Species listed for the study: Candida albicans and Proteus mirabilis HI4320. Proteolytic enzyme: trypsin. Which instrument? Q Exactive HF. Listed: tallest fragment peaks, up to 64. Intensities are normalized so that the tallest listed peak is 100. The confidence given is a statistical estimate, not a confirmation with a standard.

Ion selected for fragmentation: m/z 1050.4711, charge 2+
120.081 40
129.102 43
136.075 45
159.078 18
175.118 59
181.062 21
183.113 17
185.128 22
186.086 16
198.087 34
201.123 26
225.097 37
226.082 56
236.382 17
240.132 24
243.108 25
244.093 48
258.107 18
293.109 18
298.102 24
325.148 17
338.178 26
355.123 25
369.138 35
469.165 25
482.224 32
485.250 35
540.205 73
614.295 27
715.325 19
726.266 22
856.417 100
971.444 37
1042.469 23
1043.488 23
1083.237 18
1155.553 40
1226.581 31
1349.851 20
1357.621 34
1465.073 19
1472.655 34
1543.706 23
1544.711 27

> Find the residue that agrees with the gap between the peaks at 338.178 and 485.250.
That is a gap of 147.072, so it matches phenylalanine (F) (residue mass 147.068).

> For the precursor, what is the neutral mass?
With 1.00728 as the proton mass, (m/z − 1.00728) × 2 = 2098.928 Da.

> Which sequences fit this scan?
QNENAADMALADLEEFYR
Confidence in the match: confident

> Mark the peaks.
856.417 (y6), 540.205 (b5-17), 175.118 (y1), 226.082 (b2-17), 244.093 (int. NE), 136.075 (Imm-Y), 1155.553 (y9), 120.081 (Imm-F), 225.097 (b2-18), 971.444 (y7), 485.250 (y3), 1472.655 (y12), 1357.621 (b13), 1226.581 (y10), 614.295 (y4), 1544.711 (y13 iso1), 338.178 (y2), 469.165 (b4-17), 243.108 (b2), 355.123 (b3-17), 1543.706 (y13), 1042.469 (y8), 726.266 (b7-17), 185.128 (int. AL), 258.107 (int. AAD), 186.086 (int. NA)